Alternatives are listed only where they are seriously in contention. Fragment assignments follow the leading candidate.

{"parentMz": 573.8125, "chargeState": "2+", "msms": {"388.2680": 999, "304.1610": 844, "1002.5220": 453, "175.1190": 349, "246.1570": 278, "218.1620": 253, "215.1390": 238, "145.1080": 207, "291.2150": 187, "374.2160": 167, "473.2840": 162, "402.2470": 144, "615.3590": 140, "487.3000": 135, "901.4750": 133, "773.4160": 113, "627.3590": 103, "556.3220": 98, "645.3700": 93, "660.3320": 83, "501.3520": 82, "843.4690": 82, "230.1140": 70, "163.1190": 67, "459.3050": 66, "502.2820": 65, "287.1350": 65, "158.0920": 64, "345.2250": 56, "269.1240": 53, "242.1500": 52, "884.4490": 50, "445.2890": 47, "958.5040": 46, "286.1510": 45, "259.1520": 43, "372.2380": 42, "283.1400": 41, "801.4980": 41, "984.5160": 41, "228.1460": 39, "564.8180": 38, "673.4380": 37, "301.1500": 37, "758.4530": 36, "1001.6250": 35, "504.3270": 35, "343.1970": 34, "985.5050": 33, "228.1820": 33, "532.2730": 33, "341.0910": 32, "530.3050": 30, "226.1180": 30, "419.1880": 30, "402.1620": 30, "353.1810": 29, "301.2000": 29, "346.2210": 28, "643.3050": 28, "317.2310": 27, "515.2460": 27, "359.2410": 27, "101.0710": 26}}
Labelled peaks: 175.1190 = y1; 304.1610 = y2; 419.1880 = y3; 532.2730 = y4; 660.3320 = y5; 773.4160 = y6; 901.4750 = y7; 246.1570 = b1; 374.2160 = b2; 487.3000 = b3; 615.3590 = b4; 843.4690 = b6; 158.0920 = y1-NH3; 286.1510 = y2-H2O; 287.1350 = y2-NH3; 402.1620 = y3-NH3; 515.2460 = y4-NH3; 643.3050 = y5-NH3; 884.4490 = y7-NH3; 218.1620 = a1; 346.2210 = a2; 459.3050 = a3; 242.1500 = internal QL; 101.0710 = immonium Q; 145.1080 = tag ion
Best candidate: [+144.1021]-TQLQLDER, very strong, 99%
Mods: an iTRAQ 4-plex tag on the N-terminus; Calculated monoisotopic mass: 1145.6162 Da; Precursor mass error: -5.0 ppm; Protein: Tricarboxylate transport protein, mitochondrial (Slc25a1, Q8JZU2); Position in protein: 51-58; Protein's organism: Mus musculus; Measured neutral mass: 1145.610 Da; Stretches of unproven order: none

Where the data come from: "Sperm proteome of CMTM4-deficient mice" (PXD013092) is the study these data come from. In terms of species, the sample is from Mus musculus. Recorded for this sample: material: sperm; itraq mix: Cmtm4 knockout and wild type. Digested with trypsin. Data were collected on Q Exactive.